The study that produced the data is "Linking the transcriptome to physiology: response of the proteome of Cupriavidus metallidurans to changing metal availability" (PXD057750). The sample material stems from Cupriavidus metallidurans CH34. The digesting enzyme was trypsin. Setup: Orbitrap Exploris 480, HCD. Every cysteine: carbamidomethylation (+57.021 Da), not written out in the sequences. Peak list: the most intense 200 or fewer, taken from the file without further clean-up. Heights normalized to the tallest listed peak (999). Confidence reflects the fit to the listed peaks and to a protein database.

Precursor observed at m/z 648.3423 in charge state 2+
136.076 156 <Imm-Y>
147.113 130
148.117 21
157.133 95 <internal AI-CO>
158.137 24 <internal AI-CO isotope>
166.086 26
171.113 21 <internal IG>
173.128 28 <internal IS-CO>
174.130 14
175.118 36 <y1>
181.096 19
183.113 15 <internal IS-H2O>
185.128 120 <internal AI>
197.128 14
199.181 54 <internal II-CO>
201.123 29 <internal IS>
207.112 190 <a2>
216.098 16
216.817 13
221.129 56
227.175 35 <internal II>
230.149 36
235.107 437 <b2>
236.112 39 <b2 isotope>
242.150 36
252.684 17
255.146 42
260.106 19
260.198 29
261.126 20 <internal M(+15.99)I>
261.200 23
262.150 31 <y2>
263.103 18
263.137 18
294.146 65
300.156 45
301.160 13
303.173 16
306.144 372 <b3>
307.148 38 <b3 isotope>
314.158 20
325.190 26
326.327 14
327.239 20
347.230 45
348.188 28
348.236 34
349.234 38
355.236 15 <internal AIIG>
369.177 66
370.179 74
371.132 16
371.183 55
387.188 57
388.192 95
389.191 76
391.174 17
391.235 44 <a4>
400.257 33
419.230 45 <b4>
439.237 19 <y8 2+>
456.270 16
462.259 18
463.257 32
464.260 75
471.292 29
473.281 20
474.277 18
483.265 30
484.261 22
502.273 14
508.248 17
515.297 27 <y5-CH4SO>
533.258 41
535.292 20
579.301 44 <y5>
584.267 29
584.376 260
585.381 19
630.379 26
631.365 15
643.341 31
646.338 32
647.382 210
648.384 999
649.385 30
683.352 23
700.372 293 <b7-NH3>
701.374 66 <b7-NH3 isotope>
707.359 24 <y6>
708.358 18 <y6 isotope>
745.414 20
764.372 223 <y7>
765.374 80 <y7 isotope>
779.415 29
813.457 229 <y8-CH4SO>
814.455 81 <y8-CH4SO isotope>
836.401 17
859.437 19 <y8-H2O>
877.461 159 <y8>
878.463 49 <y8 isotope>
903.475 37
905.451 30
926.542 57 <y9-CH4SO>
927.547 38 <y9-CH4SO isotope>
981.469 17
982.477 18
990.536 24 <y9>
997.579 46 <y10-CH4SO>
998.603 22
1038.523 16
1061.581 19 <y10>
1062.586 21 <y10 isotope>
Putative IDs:
1. AYAIIGQGM(+15.99)ISR (0.99)
Molecular formula: C56H94N16O17S
Calculated mass: 1294.6704 Da
Share of listed intensity explained: 48%
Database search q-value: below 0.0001
Organism: Cupriavidus metallidurans